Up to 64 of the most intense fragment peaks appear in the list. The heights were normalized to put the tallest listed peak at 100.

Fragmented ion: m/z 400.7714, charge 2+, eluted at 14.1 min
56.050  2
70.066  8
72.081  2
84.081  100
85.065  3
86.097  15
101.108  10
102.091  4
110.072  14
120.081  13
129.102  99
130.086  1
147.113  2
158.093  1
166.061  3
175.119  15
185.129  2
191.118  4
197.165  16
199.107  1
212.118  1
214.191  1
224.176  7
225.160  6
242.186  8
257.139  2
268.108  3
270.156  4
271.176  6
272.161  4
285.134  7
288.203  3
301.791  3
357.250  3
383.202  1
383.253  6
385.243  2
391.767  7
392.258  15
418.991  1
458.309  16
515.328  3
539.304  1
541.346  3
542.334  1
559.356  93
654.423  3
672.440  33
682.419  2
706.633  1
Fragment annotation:
m/z 175.119: y1 +R
m/z 288.203: y2 +L
m/z 458.309: y4 +GI
m/z 559.356: y5 +T
m/z 672.440: y6 +L
m/z 242.186: b2 +KL
m/z 158.093: y1-NH3
m/z 271.176: y2-NH3
m/z 541.346: y5-H2O
m/z 542.334: y5-NH3
m/z 654.423: y6-H2O
m/z 224.176: b2-H2O
m/z 225.160: b2-NH3
m/z 101.108: a1
m/z 214.191: a2
m/z 391.767: prec-H2O 2+
m/z 392.258: prec-NH3 2+
m/z 272.161: int(LTG)
m/z 385.243: int(LTGI)
m/z 84.081: Imm-K-NH3
m/z 86.097: Imm-L/I
Best hit: KLTGILR - firm
Modified residues: none
Chemical formula: C36H69N11O9
Monoisotopic mass: 799.5280 Da
Share of listed intensity explained: 62%
Organism: Sordaria macrospora
Order not fixed by the main ion series: G4-I5

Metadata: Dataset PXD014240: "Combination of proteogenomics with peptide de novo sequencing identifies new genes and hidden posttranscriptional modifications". Sample source (organism): Sordaria macrospora. Conditions of this sample: strain: R19027 (wild type); genotype: wild type; genome: PRJNA391581; material: mycelium; time: 7 days; medium: BMM liquid medium; method: trypsin digestion, pH 8. Protein digestion was performed with trypsin.